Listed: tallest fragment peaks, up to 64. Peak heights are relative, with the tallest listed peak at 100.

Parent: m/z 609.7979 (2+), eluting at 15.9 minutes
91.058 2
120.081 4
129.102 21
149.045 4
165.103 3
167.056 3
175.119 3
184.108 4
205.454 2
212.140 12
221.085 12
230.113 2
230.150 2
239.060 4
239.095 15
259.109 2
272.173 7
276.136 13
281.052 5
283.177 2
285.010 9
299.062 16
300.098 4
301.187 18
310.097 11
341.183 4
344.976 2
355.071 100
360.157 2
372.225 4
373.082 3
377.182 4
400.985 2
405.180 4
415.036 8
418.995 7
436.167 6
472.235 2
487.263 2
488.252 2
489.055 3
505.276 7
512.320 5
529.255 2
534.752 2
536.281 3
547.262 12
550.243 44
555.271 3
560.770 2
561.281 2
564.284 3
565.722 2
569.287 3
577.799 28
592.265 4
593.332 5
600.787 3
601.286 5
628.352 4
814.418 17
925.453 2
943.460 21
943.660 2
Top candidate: M(ox)KEGENNKPR
Match probability: 0.99
Mods: oxidation on M1
Molecular formula: C48H83N17O18S
Theoretical neutral mass: 1217.5823 Da
Bond coverage: 6 of 9
Stretches of unproven order: G4-E5, N6-K8
Interpreted peaks:
- 175.119: y1
- 212.140: b2-CH4SO
- 259.109: b2-NH3
- 272.173: y2
- 276.136: b2
- 341.183: b3-CH4SO
- 377.182: a3
- 405.180: b3
- 472.235: y8^2
- 536.281: y9^2
- 577.799: prec-CH4SO^2
- 601.286: prec-NH3^2
- 628.352: y5
- 814.418: y7
- 925.453: y8-H2O
- 943.460: y8

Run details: Sample organism: Homo sapiens. enzyme=trypsin. Acquisition: HCD on Q Exactive HF.